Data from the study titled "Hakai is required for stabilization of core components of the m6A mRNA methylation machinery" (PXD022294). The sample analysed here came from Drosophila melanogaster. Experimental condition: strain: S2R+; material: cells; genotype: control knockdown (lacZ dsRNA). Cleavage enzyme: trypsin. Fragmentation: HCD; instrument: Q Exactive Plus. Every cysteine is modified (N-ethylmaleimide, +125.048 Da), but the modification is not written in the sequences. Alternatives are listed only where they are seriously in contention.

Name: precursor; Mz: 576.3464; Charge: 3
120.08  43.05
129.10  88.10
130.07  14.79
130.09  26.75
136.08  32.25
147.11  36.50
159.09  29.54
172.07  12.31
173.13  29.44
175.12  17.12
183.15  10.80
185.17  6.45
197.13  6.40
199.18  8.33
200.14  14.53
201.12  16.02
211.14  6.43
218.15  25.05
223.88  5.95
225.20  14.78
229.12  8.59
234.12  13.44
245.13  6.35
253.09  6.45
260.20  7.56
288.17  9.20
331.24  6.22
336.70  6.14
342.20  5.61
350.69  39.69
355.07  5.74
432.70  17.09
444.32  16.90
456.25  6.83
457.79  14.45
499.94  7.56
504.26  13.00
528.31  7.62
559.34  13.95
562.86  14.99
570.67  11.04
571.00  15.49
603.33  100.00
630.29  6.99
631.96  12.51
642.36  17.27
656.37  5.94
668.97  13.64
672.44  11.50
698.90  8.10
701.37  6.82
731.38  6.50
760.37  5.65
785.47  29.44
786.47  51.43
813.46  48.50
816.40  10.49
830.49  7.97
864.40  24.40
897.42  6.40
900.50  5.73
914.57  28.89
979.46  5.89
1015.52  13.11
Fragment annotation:
603.33  b5
129.10  y1-H2O
786.47  y7
813.46  b7
120.08  imm F
350.69  b6 2+
147.11  y1
785.47  a7
914.57  y8
130.09  y1-NH3
218.15  y2
642.36  b11 2+
444.32  y4
201.12  y2-NH3
571.00  parent-NH3 3+ M+1
562.86  y10 2+
200.14  y2-H2O
457.79  y8 2+
559.34  y5
504.26  b4
672.44  y6
570.67  parent-NH3 3+
183.15  int. PI-CO
229.12  int. LD
698.90  b12 2+
528.31  b9 2+
456.25  int. NLDL
211.14  int. PI
197.13  int. VP
331.24  y3
342.20  int. LDL
Top candidate: FREAVPIKNLDLLAK (firm)
Chemical formula: C80H135N21O21 | Theoretical neutral mass: 1726.0141 Da | Cleavages seen: 11 of 14 | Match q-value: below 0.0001 | Observed mass: 1726.017 Da | Stretches of unproven order: F1-A4